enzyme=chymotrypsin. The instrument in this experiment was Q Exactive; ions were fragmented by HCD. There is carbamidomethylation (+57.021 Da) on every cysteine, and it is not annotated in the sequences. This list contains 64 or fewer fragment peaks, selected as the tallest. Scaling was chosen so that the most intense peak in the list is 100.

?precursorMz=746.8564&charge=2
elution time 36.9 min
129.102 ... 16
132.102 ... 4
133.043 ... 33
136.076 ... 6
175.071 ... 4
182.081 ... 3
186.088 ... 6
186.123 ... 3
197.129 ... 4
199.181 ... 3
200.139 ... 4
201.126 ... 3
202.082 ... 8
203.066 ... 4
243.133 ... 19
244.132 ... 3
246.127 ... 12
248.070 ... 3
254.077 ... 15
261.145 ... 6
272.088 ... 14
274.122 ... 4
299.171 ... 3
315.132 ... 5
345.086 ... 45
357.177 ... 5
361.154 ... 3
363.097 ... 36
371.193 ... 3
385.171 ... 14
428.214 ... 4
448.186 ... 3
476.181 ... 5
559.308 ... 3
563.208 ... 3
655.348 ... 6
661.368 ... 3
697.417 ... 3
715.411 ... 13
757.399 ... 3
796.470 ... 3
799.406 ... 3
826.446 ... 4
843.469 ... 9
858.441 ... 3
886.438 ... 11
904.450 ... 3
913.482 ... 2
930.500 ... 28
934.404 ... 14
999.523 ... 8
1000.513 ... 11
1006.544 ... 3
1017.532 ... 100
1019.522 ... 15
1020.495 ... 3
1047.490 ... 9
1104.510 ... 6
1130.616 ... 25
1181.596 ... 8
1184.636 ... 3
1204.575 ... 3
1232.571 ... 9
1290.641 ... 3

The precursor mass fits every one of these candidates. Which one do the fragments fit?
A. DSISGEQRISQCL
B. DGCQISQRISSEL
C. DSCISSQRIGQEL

Result: C, DSCISSQRIGQEL.

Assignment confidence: very strong, 99%
Assignments: y1 (132.102), y2 (261.145), y5 (559.308), y6 (715.411), y7 (843.469), y8 (930.500), y9 (1017.532), y10 (1130.616), y11 (1290.641), b2 (203.066), b3 (363.097), b4 (476.181), b5 (563.208), b8 (934.404), b9 (1047.490), b10 (1104.510), b11 (1232.571), y2-H2O (243.133), y3-H2O (371.193), y4-H2O (428.214), y7-NH3 (826.446), y8-NH3 (913.482), y9-H2O (999.523), y9-NH3 (1000.513), b3-H2O (345.086), a2 (175.071), a4 (448.186), a11 (1204.575), internal GQ (186.088), internal CI-CO (246.127), internal SC (248.070), internal CI (274.122), internal IGQ (299.171), internal GQE (315.132), internal SCI (361.154), imm C(cam) (133.043)